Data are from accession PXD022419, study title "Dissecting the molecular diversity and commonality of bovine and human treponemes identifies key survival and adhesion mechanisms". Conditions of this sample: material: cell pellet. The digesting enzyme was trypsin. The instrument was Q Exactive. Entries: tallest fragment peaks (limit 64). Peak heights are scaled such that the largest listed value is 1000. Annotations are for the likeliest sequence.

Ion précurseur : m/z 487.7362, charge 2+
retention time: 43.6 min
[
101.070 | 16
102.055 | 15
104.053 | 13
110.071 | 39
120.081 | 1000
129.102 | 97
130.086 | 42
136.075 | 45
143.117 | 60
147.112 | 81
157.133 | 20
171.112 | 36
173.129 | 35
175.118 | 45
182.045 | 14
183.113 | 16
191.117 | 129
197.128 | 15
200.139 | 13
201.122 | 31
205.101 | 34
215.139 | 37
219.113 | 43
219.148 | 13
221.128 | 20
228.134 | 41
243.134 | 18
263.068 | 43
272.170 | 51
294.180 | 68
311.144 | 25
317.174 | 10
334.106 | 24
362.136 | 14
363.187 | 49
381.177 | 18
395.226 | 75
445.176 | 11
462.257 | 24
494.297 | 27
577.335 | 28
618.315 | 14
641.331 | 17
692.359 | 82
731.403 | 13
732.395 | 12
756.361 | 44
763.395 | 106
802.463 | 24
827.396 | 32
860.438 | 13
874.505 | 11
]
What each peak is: 147.112 y(1), 294.180 y(2), 395.226 y(3), 494.297 y(4), 641.331 y(5), 756.361 y(6), 827.396 y(7), 219.113 b(2), 129.102 y(1)-H2O, 130.086 y(1)-NH3, 577.335 y(5)-CH4SO, 692.359 y(6)-CH4SO, 763.395 y(7)-CH4SO, 191.117 a(2), 173.129 VT-CO internal, 183.113 VT-H2O internal, 201.122 VT internal, 263.068 DM[Oxidation] internal, 334.106 ADM[Oxidation] internal, 362.136 DM[Oxidation]V internal, 104.053 Imm-M, 120.081 Imm-F
Match: FADM[Oxidation]VTFK
Match confidence: almost certain, 99%
Also possible: -
Molecular formula: C45H67N9O13S | Share of listed intensity explained: 73% | Protein match: OmpA-like domain-containing protein (HMPREF9195_00885, A0AA87NSX2)